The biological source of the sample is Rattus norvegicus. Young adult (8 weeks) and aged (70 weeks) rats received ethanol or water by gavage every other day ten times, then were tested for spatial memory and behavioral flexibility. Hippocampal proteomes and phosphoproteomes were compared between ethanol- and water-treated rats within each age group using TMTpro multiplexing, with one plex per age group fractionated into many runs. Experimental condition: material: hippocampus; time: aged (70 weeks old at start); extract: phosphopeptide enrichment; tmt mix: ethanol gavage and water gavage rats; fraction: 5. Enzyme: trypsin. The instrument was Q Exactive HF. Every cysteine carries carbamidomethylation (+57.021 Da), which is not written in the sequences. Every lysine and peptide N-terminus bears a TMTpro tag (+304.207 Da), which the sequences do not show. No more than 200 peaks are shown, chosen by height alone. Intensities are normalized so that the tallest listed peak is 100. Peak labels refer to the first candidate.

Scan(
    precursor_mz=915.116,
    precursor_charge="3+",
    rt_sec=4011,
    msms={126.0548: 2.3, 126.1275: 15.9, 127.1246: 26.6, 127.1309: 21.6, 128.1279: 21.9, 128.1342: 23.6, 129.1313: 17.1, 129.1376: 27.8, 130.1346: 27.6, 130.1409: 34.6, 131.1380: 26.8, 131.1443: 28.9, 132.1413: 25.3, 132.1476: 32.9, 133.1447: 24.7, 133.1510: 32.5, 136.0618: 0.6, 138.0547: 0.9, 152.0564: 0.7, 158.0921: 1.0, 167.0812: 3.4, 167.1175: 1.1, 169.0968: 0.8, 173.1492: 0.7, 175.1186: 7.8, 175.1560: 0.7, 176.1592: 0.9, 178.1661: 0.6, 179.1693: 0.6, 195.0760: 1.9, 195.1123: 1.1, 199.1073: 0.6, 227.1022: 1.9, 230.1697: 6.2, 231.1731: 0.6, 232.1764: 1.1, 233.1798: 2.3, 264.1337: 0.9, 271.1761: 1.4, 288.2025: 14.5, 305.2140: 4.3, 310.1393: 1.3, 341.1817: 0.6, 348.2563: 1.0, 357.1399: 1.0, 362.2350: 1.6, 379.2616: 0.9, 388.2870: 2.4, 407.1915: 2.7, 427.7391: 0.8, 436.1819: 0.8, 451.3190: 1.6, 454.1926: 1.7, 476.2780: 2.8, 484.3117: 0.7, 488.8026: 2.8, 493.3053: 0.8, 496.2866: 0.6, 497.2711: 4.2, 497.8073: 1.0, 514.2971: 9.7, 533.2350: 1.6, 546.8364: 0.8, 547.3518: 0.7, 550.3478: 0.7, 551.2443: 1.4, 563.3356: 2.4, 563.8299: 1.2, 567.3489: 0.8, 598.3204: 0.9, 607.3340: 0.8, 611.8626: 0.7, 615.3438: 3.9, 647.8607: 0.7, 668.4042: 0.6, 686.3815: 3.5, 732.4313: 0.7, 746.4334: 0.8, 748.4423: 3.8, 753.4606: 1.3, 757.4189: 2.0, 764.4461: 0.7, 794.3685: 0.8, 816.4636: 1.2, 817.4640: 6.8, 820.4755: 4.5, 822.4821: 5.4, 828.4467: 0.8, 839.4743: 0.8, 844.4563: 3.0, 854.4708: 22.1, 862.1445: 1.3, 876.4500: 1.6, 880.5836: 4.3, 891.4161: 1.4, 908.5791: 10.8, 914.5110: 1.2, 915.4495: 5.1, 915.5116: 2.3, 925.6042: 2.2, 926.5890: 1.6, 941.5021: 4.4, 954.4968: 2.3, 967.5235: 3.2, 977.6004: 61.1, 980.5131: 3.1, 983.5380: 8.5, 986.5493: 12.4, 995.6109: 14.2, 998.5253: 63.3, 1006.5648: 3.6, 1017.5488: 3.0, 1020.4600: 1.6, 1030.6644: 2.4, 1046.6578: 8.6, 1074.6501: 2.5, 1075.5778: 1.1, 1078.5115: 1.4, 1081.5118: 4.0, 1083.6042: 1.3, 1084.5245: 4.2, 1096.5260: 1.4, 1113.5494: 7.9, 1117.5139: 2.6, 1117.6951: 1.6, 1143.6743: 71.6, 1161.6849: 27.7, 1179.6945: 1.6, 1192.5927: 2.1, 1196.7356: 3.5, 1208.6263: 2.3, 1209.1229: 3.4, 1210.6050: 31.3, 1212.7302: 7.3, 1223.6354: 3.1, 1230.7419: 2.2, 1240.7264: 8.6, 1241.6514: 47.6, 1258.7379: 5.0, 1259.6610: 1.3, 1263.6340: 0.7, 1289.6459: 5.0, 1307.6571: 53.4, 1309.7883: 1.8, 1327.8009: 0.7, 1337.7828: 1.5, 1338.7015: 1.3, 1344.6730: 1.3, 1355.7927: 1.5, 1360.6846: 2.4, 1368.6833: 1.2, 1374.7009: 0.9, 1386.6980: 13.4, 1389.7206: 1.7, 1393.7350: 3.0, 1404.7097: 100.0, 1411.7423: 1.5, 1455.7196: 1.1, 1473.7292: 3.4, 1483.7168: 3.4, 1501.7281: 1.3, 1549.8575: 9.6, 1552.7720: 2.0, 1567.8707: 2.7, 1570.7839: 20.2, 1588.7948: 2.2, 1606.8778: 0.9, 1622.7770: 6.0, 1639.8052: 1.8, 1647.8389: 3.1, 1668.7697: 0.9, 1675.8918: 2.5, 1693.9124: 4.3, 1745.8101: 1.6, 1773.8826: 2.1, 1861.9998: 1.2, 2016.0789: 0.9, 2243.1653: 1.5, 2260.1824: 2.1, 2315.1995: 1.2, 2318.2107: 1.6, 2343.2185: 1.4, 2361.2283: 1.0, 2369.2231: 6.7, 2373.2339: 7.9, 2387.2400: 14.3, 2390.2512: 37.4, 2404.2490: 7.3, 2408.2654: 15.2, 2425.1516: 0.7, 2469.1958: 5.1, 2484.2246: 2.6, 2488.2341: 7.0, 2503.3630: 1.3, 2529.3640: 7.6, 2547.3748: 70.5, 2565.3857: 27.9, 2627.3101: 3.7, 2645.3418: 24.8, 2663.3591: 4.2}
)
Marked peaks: y1+ +R at 175.1186, y2+ +I at 288.2025, y4+ +PE at 514.2971, y5+ +T at 615.3438, y6+ +A at 686.3815, y7+ +A at 757.4189, y8+ +P at 854.4708, y8++ at 427.7391, y9+ +S at 941.5021, y10+ +G at 998.5253, y11+ +D at 1113.5494, y12+ +P at 1210.6050, y13+ +P at 1307.6571, y14+ +P at 1404.7097, y16+ +PS(ph) at 1668.7697, b1+ +G at 362.2350, b2+ +N at 476.2780, b3+ +K at 908.5791, b4+ +S(ph) at 1075.5778, b10+ at 1745.8101, y1-NH3+ at 158.0921, y2-NH3+ at 271.1761, y4-H2O+ at 496.2866, y4-NH3+ at 497.2711, y5-NH3+ at 598.3204, y10-H2O+ at 980.5131, y11-NH3+ at 1096.5260, y12-H2O+ at 1192.5927, y13-H2O+ at 1289.6459, y14-H2O+ at 1386.6980, y15-H3PO4+ at 1473.7292, y16-H3PO4+ at 1570.7839, b4-H3PO4+ at 977.6004, b5-H3PO4+ at 1074.6501, b6-H3PO4+ at 1241.6514, b7-H3PO4+ at 1338.7015, b10-H3PO4+ at 1647.8389, a3+ at 880.5836, internal PP-CO at 167.1175, internal PA at 169.0968, internal PP at 195.1123, internal TP at 199.1073, internal PE at 227.1022, internal PPD at 310.1393, internal PAAT at 341.1817, internal PDGS at 357.1399, internal PPPD at 407.1915, internal PPDGS at 454.1926, internal NK at 547.3518, internal PPPDGS at 551.2443, tag ion at 305.2140, tag reporter at 126.1275, tag reporter at 127.1246, tag reporter at 127.1309, tag reporter at 128.1279, tag reporter at 128.1342, tag reporter at 129.1313, tag reporter at 129.1376, tag reporter at 130.1346, tag reporter at 130.1409, tag reporter at 131.1380, tag reporter at 131.1443, tag reporter at 132.1413, tag reporter at 132.1476, tag reporter at 133.1447, tag reporter at 133.1510
Proposed peptides: {"GNKS(ph)PS(ph)PPPDGSPAATPEIR": "secure, 99%"}
Chemical formula: C100[13C]14H187N27[15N]4O42P2
Theoretical neutral mass: 2742.3276 Da
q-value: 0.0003
Residues the ladder does not order: P5-S6, P17-E18